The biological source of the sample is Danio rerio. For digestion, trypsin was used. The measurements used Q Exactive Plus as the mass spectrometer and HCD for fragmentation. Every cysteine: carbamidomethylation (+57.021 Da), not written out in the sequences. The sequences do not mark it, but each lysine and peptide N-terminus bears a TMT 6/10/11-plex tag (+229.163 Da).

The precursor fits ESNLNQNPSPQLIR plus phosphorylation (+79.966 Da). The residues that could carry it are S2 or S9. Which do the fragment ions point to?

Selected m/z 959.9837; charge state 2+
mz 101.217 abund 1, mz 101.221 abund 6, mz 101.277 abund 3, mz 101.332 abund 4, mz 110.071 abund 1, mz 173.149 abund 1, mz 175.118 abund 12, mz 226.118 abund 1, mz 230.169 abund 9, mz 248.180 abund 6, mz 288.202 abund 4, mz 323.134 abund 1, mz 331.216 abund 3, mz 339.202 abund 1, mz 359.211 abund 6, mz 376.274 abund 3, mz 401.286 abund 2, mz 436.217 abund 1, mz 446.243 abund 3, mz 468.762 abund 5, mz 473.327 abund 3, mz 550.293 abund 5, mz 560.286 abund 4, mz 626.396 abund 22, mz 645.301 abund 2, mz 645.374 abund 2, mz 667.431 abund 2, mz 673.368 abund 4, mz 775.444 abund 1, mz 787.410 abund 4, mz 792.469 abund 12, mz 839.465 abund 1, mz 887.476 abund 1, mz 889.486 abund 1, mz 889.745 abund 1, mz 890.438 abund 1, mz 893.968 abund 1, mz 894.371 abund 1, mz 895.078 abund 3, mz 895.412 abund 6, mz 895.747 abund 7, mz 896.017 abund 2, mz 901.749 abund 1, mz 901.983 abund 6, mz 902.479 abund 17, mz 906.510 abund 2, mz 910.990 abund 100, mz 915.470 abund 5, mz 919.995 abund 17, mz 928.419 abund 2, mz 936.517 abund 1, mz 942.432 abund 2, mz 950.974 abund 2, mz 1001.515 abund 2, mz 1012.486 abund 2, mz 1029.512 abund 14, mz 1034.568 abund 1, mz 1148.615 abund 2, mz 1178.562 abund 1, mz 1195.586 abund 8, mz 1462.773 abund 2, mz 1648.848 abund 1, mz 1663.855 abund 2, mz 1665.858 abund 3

The site is S9, that is, ESNLNQNPS[+79.9663]PQLIR. It is S9, and not S2, that fits b3+ at 560.286, b6+ at 915.470 and b7+ at 1029.512.

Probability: 0.99
Matched peaks: 175.118 (y1+), 226.118 (int. PQ), 230.169 (cleaved tag), 288.202 (y2+), 331.216 (a1+), 339.202 (int. PQL), 359.211 (b1+), 401.286 (y3+), 446.243 (b2+), 560.286 (b3+), 626.396 (y5+), 645.374 (a4+), 673.368 (b4+), 787.410 (b5+), 792.469 (y7-H3PO4+), 887.476 (a6+), 890.438 (y7+), 906.510 (y8-H3PO4+), 910.990 (p-H3PO4++), 915.470 (b6+), 950.974 (p-H2O++), 1001.515 (a7+), 1012.486 (b7-NH3+), 1029.512 (b7+), 1034.568 (y9-H3PO4+), 1148.615 (y10-H3PO4+), 1195.586 (b9-H3PO4+), 1462.773 (y13-H3PO4+)